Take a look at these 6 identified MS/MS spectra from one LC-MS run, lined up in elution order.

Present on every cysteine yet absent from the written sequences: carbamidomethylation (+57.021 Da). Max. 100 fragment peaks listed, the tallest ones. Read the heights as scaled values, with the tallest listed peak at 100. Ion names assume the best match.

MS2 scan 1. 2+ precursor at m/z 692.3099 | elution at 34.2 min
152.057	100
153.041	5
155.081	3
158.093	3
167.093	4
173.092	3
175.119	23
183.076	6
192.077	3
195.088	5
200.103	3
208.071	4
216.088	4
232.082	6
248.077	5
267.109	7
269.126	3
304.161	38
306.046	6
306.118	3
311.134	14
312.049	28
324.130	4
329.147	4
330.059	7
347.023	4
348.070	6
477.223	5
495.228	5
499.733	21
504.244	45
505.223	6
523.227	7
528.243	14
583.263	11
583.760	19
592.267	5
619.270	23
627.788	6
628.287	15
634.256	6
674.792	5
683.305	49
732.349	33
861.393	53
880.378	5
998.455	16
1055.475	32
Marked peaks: 175.119 -> y1, 304.161 -> y2, 504.244 -> y4, 619.270 -> y5, 732.349 -> y6, 861.393 -> y7, 998.455 -> y8, 499.733 -> y8++, 1055.475 -> y9, 528.243 -> y9++, 592.267 -> y10++, 627.788 -> y11++, 329.147 -> b3, 523.227 -> b5, 880.378 -> b8, 158.093 -> y1-NH3, 583.263 -> y10-H2O++, 583.760 -> y10-NH3++, 183.076 -> b2-H2O, 311.134 -> b3-H2O, 505.223 -> b5-H2O, 634.256 -> b6-H2O, 173.092 -> a2, 495.228 -> a5, 683.305 -> p-H2O++, 167.093 -> int(GH-CO), 195.088 -> int(GH), 200.103 -> int(AQ), 267.109 -> int(HE), 306.118 -> int(GHE-H2O), 324.130 -> int(GHE)
Hits:
  EAQGHEIDAEER: very strong
Chemical formula: C55H86N18O24
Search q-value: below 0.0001
From protein: Type II secretory pathway, component PulF (SPO3336, Q5LN76)
Observed mass: 1382.605 Da
Residues the ladder does not order: A9-E10

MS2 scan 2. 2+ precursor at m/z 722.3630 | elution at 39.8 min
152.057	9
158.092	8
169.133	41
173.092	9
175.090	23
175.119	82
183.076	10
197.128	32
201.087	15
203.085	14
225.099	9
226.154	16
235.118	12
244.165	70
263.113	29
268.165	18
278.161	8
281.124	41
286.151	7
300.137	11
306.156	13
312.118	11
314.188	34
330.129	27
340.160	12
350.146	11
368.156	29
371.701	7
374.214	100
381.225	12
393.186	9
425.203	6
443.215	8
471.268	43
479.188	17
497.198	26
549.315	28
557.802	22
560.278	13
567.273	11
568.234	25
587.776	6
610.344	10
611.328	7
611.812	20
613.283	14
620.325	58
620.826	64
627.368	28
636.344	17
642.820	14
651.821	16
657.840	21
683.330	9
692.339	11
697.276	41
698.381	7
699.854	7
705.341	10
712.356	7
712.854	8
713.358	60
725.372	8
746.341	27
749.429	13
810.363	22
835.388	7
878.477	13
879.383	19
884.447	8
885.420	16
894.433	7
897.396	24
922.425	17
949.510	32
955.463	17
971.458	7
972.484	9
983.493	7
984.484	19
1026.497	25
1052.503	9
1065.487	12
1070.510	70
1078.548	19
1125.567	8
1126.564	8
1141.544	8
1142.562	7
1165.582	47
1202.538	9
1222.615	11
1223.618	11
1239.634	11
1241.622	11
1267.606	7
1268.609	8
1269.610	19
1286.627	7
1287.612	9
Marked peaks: 175.119 -> y1, 374.214 -> y3, 560.278 -> y5, 746.341 -> y7, 557.802 -> y10++, 657.840 -> y12++, 201.087 -> b2, 330.129 -> b3, 443.215 -> b4, 698.381 -> b6, 884.447 -> b8, 1070.510 -> b10, 1141.544 -> b11, 1269.610 -> b12, 158.092 -> y1-NH3, 286.151 -> y2-NH3, 885.420 -> y8-NH3, 983.493 -> y9-H2O, 984.484 -> y9-NH3, 183.076 -> b2-H2O, 312.118 -> b3-H2O, 425.203 -> b4-H2O, 1052.503 -> b10-H2O, 173.092 -> a2, 713.358 -> p-H2O++
Hits:
  EAEIVRGEADAQR: very strong
Chemical formula: C58H98N20O23
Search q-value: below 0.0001
From protein: Protein HflC (hflC, Q5LTT2)
Observed mass: 1442.711 Da
Residues the ladder does not order: V5-R6, G7-E8, A9-D10

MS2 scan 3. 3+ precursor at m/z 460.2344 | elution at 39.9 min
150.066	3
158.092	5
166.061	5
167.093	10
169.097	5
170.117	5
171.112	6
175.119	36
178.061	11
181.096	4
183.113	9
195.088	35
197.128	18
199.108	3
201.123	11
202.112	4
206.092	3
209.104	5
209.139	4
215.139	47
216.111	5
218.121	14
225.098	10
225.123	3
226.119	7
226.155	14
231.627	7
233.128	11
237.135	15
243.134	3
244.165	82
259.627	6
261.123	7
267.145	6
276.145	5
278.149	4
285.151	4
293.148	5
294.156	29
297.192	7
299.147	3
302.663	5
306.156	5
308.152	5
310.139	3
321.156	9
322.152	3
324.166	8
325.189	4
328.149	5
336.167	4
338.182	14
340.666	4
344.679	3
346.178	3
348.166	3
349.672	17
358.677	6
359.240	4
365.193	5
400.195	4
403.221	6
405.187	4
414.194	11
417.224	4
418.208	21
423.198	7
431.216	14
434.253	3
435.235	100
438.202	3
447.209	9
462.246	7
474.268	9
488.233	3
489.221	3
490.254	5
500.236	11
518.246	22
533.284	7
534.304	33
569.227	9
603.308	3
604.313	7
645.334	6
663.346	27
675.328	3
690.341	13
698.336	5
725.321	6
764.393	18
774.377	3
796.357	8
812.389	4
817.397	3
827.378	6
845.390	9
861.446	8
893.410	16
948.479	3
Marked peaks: 175.119 -> y1, 338.182 -> y2, 435.235 -> y3, 218.121 -> y3++, 534.304 -> y4, 663.346 -> y5, 764.393 -> y6, 861.446 -> y7, 948.479 -> y8, 195.088 -> b2, 294.156 -> b3, 431.216 -> b4, 216.111 -> b4++, 518.246 -> b5, 259.627 -> b5++, 308.152 -> b6++, 358.677 -> b7++, 845.390 -> b8, 423.198 -> b8++, 158.092 -> y1-NH3, 321.156 -> y2-NH3, 417.224 -> y3-H2O, 418.208 -> y3-NH3, 645.334 -> y5-H2O, 276.145 -> b3-H2O, 500.236 -> b5-H2O, 299.147 -> b6-H2O++, 698.336 -> b7-H2O, 349.672 -> b7-H2O++, 827.378 -> b8-H2O, 414.194 -> b8-H2O++, 167.093 -> a2, 403.221 -> a4, 490.254 -> a5, 817.397 -> a8, 171.112 -> int(PT-CO), 181.096 -> int(PT-H2O), 197.128 -> int(VP), 199.108 -> int(PT), 209.139 -> int(HV-CO), 225.098 -> int(HS), 233.128 -> int(PY-CO), 237.135 -> int(HV), 261.123 -> int(PY), 306.156 -> int(VHS-H2O), 310.139 -> int(PTE-H2O), 322.152 -> int(HSP), 324.166 -> int(VHS), 328.149 -> int(PTE)
Hits:
  GHVHSPTEVPYR: very strong
Chemical formula: C61H91N19O18
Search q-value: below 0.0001
From protein: S-methyl-5'-thioadenosine phosphorylase (mtaP, Q5LNZ2)
Observed mass: 1377.681 Da
Residues the ladder does not order: G1-H2

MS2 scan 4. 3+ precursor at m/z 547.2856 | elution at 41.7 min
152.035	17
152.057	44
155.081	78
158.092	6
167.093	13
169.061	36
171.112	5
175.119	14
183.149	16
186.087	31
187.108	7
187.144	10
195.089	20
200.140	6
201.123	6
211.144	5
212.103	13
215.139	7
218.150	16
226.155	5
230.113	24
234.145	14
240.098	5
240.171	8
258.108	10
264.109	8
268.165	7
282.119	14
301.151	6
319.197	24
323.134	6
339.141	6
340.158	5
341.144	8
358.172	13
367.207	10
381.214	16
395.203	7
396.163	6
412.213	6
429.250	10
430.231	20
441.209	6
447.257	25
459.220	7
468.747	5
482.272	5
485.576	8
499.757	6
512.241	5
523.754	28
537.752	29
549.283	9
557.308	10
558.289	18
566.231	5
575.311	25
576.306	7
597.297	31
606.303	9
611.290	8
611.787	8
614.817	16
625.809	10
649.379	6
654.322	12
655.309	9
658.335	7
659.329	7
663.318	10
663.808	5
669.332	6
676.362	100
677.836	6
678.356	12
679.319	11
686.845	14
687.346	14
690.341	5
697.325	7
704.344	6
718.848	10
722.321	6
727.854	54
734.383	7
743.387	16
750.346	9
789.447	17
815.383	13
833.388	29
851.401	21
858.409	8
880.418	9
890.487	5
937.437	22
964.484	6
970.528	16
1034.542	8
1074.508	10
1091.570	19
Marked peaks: 218.150 -> y2, 319.197 -> y3, 447.257 -> y4, 575.311 -> y5, 676.362 -> y6, 789.447 -> y7, 890.487 -> y8, 1034.542 -> y10, 1091.570 -> y11, 614.817 -> y12++, 686.845 -> y14++, 743.387 -> y15++, 155.081 -> b2, 268.165 -> b3, 412.213 -> b5, 549.283 -> b6, 606.303 -> b7, 663.318 -> b8, 750.346 -> b9, 851.401 -> b10, 964.484 -> b11, 597.297 -> b13++, 200.140 -> y2-H2O, 201.123 -> y2-NH3, 429.250 -> y4-H2O, 430.231 -> y4-NH3, 557.308 -> y5-H2O, 558.289 -> y5-NH3, 659.329 -> y6-NH3, 677.836 -> y14-H2O++, 734.383 -> y15-H2O++, 833.388 -> b10-H2O, 240.171 -> a3, 167.093 -> int(GH-CO), 183.149 -> int(PL-CO), 187.144 -> int(TI-CO), 195.089 -> int(GH), 211.144 -> int(PL), 212.103 -> int(TQ-H2O), 215.139 -> int(TI), 230.113 -> int(TQ), 264.109 -> int(SGH-H2O), 282.119 -> int(SGH), 301.151 -> int(QTA), 339.141 -> int(SGHG), 358.172 -> int(TQQ), 395.203 -> int(LSGH), 459.220 -> int(TQQT), 687.346 -> y14++ M+1
Hits:
  GPLSGHGGSTITQQTAK: very strong
Chemical formula: C68H114N22O25
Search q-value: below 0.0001
From protein: peptidoglycan glycosyltransferase (SPO3725, Q5LM39)
Observed mass: 1638.835 Da
Residues the ladder does not order: G1-P2, S4-G5, A16-K17

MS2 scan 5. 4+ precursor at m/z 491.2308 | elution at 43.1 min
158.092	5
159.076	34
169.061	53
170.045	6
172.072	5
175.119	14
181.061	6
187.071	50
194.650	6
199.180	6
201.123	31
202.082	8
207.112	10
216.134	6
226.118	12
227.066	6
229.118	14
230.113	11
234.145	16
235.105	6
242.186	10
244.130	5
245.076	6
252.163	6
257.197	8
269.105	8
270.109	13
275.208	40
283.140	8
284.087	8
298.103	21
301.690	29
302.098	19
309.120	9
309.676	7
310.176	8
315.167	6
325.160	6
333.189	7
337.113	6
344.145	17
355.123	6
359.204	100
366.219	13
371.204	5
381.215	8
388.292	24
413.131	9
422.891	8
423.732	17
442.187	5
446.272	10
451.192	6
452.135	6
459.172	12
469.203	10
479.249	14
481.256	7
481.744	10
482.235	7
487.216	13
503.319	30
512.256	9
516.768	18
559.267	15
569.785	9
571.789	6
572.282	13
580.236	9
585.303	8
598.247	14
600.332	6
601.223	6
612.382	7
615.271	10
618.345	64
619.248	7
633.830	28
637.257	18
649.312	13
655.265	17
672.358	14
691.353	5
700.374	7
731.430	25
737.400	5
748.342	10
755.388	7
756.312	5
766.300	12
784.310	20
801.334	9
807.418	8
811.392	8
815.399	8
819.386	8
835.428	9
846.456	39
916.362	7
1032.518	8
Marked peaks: 275.208 -> y2, 388.292 -> y3, 194.650 -> y3++, 503.319 -> y4, 252.163 -> y4++, 618.345 -> y5, 309.676 -> y5++, 731.430 -> y6, 366.219 -> y6++, 846.456 -> y7, 423.732 -> y7++, 1032.518 -> y9, 516.768 -> y9++, 187.071 -> b2, 257.197 -> y2-H2O, 600.332 -> y5-H2O, 479.249 -> y8-H2O++, 571.789 -> y10-H2O++, 572.282 -> y10-NH3++, 169.061 -> b2-H2O, 298.103 -> b3-H2O, 355.123 -> b4-H2O, 598.247 -> b6-H2O, 655.265 -> b7-H2O, 784.310 -> b8-H2O, 159.076 -> a2, 201.123 -> int(DL-CO), 216.134 -> int(DK-CO), 227.066 -> int(ED-H2O), 229.118 -> int(DL), 242.186 -> int(IK), 244.130 -> int(DK), 245.076 -> int(ED), 284.087 -> int(EGD-H2O), 302.098 -> int(EGD), 315.167 -> int(KGE), 344.145 -> int(DLD), 459.172 -> int(DLDD)
Hits:
  EGEGDKGEQGEDLDDIKK: strong
Chemical formula: C79H128N22O36
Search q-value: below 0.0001
From protein: Polyhydroxyalkanoate synthesis repressor PhaR (SPO1294, Q5LTW6)
Observed mass: 1960.894 Da
Residues the ladder does not order: E1-G2, E3-Q9, G10-E11

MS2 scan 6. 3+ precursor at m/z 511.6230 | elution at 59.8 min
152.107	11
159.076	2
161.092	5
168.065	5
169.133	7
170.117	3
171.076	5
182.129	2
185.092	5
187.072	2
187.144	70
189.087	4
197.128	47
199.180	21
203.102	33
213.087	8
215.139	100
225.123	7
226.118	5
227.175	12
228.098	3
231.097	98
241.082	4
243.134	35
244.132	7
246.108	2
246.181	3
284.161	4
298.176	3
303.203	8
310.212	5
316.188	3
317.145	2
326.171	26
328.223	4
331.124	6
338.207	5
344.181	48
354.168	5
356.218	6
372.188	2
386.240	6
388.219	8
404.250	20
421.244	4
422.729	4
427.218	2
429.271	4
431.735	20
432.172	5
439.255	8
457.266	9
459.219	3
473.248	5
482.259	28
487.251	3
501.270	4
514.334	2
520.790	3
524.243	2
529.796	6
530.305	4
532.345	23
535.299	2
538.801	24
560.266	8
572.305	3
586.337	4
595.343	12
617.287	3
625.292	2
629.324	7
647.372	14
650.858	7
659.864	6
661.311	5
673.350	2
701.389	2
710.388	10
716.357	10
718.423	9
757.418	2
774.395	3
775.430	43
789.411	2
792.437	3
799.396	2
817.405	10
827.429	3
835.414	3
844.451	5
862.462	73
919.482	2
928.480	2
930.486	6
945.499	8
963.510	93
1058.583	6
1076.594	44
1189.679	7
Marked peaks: 246.181 -> y2, 303.203 -> y3, 152.107 -> y3++, 404.250 -> y4, 532.345 -> y5, 647.372 -> y6, 775.430 -> y8, 388.219 -> y8++, 862.462 -> y9, 431.735 -> y9++, 963.510 -> y10, 482.259 -> y10++, 1076.594 -> y11, 538.801 -> y11++, 1189.679 -> y12, 595.343 -> y12++, 659.864 -> y13++, 710.388 -> y14++, 215.139 -> b2, 344.181 -> b3, 457.266 -> b4, 386.240 -> y4-H2O, 514.334 -> y5-H2O, 701.389 -> y7-NH3, 757.418 -> y8-H2O, 844.451 -> y9-H2O, 422.729 -> y9-H2O++, 945.499 -> y10-H2O, 1058.583 -> y11-H2O, 529.796 -> y11-H2O++, 586.337 -> y12-H2O++, 650.858 -> y13-H2O++, 197.128 -> b2-H2O, 326.171 -> b3-H2O, 439.255 -> b4-H2O, 187.144 -> a2, 316.188 -> a3, 429.271 -> a4, 159.076 -> int(TG), 161.092 -> int(TS-CO), 171.076 -> int(TS-H2O), 187.072 -> int(AD), 189.087 -> int(TS), 199.180 -> int(IL-CO), 203.102 -> int(TE-CO), 213.087 -> int(TE-H2O), 225.123 -> int(EI-H2O), 227.175 -> int(IL), 228.098 -> int(TSG-H2O), 231.097 -> int(TE), 243.134 -> int(EI), 246.108 -> int(TSG), 310.212 -> int(ILT-H2O), 317.145 -> int(TSGA), 328.223 -> int(ILT), 331.124 -> int(SGAD), 338.207 -> int(EIL-H2O), 356.218 -> int(EIL), 372.188 -> int(GADK)
Hits:
  ITEILTSGADKTGVK: very strong
Chemical formula: C66H117N17O24
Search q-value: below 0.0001
From protein: Large ribosomal subunit protein bL21 (rplU, Q5LRY0)
Observed mass: 1531.847 Da
Residues the ladder does not order: G8-A9, V14-K15

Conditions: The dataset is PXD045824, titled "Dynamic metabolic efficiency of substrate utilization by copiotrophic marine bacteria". Organisms in this study: Alteromonas macleodii and Ruegeria pomeroyi DSS-3. Peptides were generated by digestion with trypsin. The data come from Orbitrap Fusion.